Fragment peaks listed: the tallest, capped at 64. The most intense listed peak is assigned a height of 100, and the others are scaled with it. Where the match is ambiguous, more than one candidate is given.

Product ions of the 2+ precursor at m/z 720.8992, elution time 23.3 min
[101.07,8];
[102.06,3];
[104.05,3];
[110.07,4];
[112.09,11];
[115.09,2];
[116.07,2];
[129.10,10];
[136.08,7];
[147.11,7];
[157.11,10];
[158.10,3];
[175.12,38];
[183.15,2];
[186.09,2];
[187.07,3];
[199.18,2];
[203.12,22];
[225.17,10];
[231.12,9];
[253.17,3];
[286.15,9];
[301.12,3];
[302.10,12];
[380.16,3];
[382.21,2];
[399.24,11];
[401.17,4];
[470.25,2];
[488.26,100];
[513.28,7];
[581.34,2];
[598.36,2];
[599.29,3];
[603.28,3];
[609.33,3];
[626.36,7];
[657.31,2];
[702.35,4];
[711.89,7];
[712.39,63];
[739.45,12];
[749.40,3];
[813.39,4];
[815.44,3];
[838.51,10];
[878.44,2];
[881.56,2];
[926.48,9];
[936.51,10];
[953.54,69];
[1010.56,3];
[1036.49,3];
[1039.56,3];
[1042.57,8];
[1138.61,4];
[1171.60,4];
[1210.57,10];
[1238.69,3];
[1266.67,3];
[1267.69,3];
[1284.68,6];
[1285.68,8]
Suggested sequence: RIENLLVDGQQR
Match confidence: firm, 99%
Modified residues: none
Identified fragments: 101.07 Q immonium; 102.06 E immonium; 112.09 R-NH3 immonium; 157.11 y1-H2O; 175.12 y1; 186.09 internal-GQ; 253.17 b2-NH3; 286.15 y2-NH3; 301.12 internal-DGQ; 382.21 b3-NH3; 399.24 b3; 488.26 y4; 513.28 b4; 598.36 a5; 603.28 y5; 609.33 b5-NH3; 626.36 b5; 702.35 y6; 711.89 precursor-H2O^2+; 712.39 precursor-NH3^2+; 739.45 b6; 815.44 y7; 838.51 b7; 936.51 b8-NH3; 953.54 b8; 1010.56 b9; 1042.57 y9; 1138.61 b10; 1171.60 y10; 1238.69 a11; 1266.67 b11; 1284.68 y11; 1285.68 y11 iso1

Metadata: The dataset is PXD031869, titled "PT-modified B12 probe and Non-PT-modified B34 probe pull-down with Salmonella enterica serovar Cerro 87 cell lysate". Sample from Salmonella enterica subsp. enterica serovar Cerro. Streptavidin bead pull-down with biotinylated DNA probes, SDS-PAGE, in-gel trypsin digestion, Strata X desalting, nano-LC C18 (44 min gradient), Q Exactive HCD MS/MS, Mascot search. Recorded for this sample: strain: Cerro 87; material: cell lysate pull-down; medium: LB; treatment: PT-modified DNA probe B12 pull-down. Enzymatic digestion was performed using trypsin. Mass spectrometer used: Q Exactive.